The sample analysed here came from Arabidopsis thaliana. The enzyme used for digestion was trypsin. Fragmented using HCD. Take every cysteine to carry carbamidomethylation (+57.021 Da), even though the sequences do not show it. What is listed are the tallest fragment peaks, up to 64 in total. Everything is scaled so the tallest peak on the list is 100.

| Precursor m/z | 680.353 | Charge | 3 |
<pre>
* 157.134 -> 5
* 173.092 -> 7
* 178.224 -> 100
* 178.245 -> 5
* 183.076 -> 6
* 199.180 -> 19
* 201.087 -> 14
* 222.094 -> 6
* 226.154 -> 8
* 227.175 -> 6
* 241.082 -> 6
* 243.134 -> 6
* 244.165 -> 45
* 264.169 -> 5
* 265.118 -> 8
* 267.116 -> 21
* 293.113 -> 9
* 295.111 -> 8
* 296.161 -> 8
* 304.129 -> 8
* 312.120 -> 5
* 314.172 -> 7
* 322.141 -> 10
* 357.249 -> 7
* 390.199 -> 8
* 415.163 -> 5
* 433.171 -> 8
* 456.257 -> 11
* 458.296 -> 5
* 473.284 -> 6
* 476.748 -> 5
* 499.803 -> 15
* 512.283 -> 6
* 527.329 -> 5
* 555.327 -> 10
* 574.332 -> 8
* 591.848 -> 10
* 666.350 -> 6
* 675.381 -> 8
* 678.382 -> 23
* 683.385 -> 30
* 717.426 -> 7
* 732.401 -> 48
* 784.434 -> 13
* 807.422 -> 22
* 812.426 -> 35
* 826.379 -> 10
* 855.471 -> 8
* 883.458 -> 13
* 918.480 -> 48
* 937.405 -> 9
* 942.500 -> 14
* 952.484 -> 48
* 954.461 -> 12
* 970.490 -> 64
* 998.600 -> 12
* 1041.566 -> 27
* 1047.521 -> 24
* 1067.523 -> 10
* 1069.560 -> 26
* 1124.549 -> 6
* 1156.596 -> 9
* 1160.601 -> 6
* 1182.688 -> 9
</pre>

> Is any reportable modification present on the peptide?
Negative.

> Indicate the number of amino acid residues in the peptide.
18 amino acid residues.

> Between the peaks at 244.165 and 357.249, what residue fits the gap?
A residue mass of 113.084, that of leucine or isoleucine (L/I), matches the observed gap of 113.084.

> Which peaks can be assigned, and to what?
y2 +PK	244.165
y3 +L	357.249
y4 +T	458.296
y6 +GY	678.382
y7 +E	807.422
y10 +SVY	1156.596
b4	456.257
b5 +V	555.327
b6 +Q	683.385
b7 +E	812.426
b8 +A	883.458
b9 +S	970.490
b10 +V	1069.560
y2-H2O	226.154
b6-NH3	666.350
b9-H2O	952.484
b9-H2O^2	476.748
a2	157.134
a5	527.329
a7	784.434
a8	855.471
a9	942.500
a10	1041.566
int(GYT-H2O)	304.129
int(GYT)	322.141

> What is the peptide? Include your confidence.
{"AIRDVQEASVYEGYTLPK": "99%"}

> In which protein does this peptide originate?
Small ribosomal subunit protein eS26y (RPS26A, P49206), residues 49 to 66; the same sequence is also encoded elsewhere (other genes: 6).

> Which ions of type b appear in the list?
b4, b5, b6, b7, b8, b9 and b10.

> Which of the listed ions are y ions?
y2, y3, y4, y6, y7 and y10.